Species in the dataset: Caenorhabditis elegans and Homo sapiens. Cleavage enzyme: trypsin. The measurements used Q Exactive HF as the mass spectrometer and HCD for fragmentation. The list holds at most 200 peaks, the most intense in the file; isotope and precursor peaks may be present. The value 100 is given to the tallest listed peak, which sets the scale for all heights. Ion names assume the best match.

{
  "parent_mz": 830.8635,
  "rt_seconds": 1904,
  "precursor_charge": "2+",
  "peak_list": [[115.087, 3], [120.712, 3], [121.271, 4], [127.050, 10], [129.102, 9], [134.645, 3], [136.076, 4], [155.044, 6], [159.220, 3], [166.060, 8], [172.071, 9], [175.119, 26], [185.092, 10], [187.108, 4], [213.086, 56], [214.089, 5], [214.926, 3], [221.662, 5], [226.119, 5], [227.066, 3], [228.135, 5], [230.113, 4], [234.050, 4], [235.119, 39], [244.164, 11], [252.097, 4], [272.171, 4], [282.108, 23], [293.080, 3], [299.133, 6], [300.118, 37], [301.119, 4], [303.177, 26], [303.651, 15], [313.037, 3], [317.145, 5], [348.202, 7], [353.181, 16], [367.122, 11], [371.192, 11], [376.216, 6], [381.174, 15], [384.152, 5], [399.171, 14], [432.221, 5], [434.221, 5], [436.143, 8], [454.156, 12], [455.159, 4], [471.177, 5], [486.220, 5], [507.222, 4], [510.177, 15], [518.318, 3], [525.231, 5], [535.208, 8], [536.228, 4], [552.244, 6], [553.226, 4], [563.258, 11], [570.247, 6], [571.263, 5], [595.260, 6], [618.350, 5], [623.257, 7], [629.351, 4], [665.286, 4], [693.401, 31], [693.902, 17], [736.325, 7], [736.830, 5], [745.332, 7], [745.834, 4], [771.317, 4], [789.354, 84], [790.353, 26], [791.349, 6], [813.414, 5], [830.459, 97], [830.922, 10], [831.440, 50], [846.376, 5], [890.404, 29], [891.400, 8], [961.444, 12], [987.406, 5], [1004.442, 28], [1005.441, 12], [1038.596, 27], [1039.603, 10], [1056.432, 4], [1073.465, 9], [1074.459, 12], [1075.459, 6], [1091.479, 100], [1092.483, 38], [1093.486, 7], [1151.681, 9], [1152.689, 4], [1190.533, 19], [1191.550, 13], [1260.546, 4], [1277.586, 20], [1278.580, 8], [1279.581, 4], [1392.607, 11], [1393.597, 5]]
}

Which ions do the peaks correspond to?
  155.044 b2-NH3
  172.071 b2
  175.119 y1
  185.092 int. PD-CO
  187.108 int. SV
  213.086 int. PD
  214.089 int. PD iso1
  252.097 b3-NH3
  282.108 int. PDS-H2O
  300.118 int. PDS
  301.119 int. PDS iso1
  303.177 y2
  367.122 b4-NH3
  384.152 b4
  432.221 y3
  454.156 b5-NH3
  455.159 b5-NH3 iso1
  471.177 b5
  486.220 int. PDSVS
  552.244 b6-H2O
  553.226 b6-NH3
  563.258 y4
  570.247 b6
  736.325 y13-H2O^2+
  736.830 y13-H2O^2+ iso1
  745.332 y13^2+
  745.834 y13^2+ iso1
  771.317 b8
  789.354 y6
  790.353 y6 iso1
  890.404 y7
  891.400 y7 iso1
  987.406 y8-NH3
  1004.442 y8
  1005.441 y8 iso1
  1073.465 y9-H2O
  1074.459 y9-NH3
  1075.459 y9-NH3 iso1
  1091.479 y9
  1092.483 y9 iso1
  1093.486 y9 iso2
  1190.533 y10
  1260.546 y11-NH3
  1277.586 y11
  1278.580 y11 iso1
  1279.581 y11 iso2
  1392.607 y12

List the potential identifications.
GNPDSVSNTPEMEQR
Estimated probability: 0.99

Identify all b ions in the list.
b2, b4, b5, b6 and b8.

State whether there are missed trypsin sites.
No site was missed.